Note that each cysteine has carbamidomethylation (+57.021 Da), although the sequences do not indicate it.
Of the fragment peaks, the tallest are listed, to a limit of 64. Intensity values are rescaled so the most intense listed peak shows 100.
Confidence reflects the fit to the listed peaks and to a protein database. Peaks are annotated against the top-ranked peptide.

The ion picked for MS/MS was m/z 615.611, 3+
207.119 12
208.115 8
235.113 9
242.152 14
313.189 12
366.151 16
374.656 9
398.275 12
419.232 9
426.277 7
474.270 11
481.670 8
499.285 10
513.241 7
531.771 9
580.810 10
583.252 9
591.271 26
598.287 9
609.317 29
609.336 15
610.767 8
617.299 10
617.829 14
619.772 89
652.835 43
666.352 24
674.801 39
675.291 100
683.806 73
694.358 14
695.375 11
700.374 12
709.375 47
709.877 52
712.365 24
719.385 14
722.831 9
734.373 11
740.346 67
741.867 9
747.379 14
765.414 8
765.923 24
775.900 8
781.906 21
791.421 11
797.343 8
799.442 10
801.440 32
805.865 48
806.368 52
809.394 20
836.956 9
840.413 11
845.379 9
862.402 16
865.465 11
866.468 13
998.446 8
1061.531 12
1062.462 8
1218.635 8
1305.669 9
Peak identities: 419.23 is y5 | 591.27 is y7 +GD | 747.38 is y8 +R | 862.40 is y9 +D | 619.77 is y13++ | 683.81 is y14++ +Q | 740.35 is y15++ +I | 805.87 is y16++ +M | 366.15 is b3 +SFM | 845.38 is y9-NH3 | 610.77 is y13-H2O++ | 674.80 is y14-H2O++ | 675.29 is y14-NH3++ | 797.34 is y16-NH3++ | 242.15 is internal IQ | 806.37 is y16++ 13C
ID: SFMIQGGDFDRGDGTGGK
Probability correct: 0.90
Modified residues: none | Share of listed intensity explained: 46% | Stretches of unproven order: S1-F2, G6-F9, G12-D13, G14-K18

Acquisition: Organism of origin: Adineta vaga. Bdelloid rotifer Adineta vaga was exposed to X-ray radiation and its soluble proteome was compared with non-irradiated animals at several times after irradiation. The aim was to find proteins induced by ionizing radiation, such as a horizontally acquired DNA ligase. Recorded for this sample: material: whole animal soluble protein extract. Digested with trypsin. Data acquired on timsTOF Pro.